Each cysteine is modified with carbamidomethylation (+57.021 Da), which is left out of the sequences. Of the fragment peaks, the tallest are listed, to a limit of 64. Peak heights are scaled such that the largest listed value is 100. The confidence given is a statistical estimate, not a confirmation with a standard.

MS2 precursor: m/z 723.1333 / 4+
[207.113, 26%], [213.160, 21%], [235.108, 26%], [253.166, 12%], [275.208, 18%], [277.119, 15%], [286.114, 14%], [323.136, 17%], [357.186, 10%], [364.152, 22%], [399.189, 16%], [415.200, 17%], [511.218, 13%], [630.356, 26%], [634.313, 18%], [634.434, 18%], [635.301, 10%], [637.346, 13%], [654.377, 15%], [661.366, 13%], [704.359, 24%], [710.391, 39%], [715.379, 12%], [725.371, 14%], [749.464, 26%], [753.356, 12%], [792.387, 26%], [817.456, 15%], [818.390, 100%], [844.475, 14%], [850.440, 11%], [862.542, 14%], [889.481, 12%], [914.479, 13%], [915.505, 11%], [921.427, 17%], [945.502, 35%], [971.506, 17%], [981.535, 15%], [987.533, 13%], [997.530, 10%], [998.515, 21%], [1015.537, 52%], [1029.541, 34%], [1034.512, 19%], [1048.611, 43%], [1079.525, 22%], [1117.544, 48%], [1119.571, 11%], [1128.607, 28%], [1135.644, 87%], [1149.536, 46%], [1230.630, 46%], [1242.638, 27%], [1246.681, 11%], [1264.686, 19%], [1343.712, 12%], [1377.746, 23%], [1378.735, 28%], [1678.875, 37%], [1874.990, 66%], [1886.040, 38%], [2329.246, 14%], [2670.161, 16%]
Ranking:
1. GNNVIRPYTPVSDVNQSGEIDFVIKK [0.99]
PTMs: none
Chemical formula: C128H205N35O41
Calculated monoisotopic mass: 2888.5032 Da
Protein match: NADH-cytochrome b5 reductase 2 (MCR1, Q59M70)
Species: Candida albicans
Neutral mass: 2888.504 Da
Identified fragments: 275.208: y2, 634.434: y5, 749.464: y6, 862.542: y7, 1048.611: y9, 1135.644: y10, 1377.746: y12, 1678.875: y15, 889.481: y16(2+), 1874.990: y17, 286.114: b3, 654.377: b6, 914.479: b8, 1015.537: b9, 1246.681: y11-NH3, 637.346: b6-NH3, 997.530: b9-H2O, 998.515: b9-NH3, 1119.571: b21-H2O(2+), 1242.638: b23-H2O(2+), 399.189: internal-PVSD

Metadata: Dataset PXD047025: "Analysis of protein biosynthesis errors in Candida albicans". Species of origin: Candida albicans. Digest: trypsin. Run on Q Exactive.